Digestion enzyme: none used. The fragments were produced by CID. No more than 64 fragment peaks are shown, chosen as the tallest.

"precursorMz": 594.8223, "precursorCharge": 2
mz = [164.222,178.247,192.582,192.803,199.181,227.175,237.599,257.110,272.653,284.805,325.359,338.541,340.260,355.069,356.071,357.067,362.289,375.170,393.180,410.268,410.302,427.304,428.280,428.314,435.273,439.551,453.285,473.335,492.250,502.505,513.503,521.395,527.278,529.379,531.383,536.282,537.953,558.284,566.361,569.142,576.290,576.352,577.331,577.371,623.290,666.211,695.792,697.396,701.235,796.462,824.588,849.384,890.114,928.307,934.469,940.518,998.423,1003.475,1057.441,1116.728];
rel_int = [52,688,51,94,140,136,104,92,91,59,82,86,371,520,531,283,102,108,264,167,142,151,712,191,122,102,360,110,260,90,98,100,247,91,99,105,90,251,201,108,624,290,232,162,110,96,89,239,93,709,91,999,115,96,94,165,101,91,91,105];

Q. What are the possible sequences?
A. IILPEMVGSMV
Match probability: 99%

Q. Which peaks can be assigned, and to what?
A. 199.181 a2, 227.175 b2, 340.260 b3, 375.170 y4-H2O, 393.180 y4, 492.250 y5, 566.361 b5, 623.290 y6, 697.396 b6, 796.462 b7, 849.384 y8, 940.518 b9

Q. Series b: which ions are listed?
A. b2, b3, b5, b6, b7 and b9.

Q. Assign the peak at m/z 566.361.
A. m/z 566.361 is b5: the first 5 residues (IILPE), charge 1+.

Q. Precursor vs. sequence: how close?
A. Computed m/z 594.8220, giving +0.5 ppm error.